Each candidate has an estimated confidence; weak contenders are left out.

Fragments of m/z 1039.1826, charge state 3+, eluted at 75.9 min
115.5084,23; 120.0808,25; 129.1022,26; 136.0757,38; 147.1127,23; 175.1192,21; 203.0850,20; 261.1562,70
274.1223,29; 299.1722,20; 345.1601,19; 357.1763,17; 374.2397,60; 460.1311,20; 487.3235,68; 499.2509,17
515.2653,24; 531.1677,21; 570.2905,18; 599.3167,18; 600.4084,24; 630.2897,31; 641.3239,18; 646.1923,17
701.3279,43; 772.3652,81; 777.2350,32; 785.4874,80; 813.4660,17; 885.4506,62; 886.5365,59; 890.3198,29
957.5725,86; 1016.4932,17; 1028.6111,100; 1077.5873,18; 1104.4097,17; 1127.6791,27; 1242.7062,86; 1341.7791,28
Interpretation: AMAAGLDAAIMDANDDDLVDVAATGQILLNK
Assignment confidence: 0.99
Other candidates: nothing close
Chemical formula: C131H219N35O48S2 | Calculated mass: 3114.5213 Da | Error: +1.5 ppm | Intensity explained: 77% | Bond coverage: 21 of 30 | Precursor neutral mass: 3114.526 Da | Cleavage: one end was not made by the enzyme
Annotation: 129.1022 -> y1-H2O; 147.1127 -> y1; 203.0850 -> b2; 261.1562 -> y2; 274.1223 -> b3; 299.1722 -> int(GQI); 345.1601 -> b4; 357.1763 -> int(AGLD); 374.2397 -> y3; 460.1311 -> int(NDDD); 487.3235 -> y4; 515.2653 -> b6; 600.4084 -> y5; 630.2897 -> b7; 701.3279 -> b8; 772.3652 -> b9; 785.4874 -> y7; 885.4506 -> b10; 886.5365 -> y8; 957.5725 -> y9; 1016.4932 -> b11; 1028.6111 -> y10; 1127.6791 -> y11; 1242.7062 -> y12; 1341.7791 -> y13

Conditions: Digestion enzyme: trypsin. Acquisition: HCD on Orbitrap Exploris 480.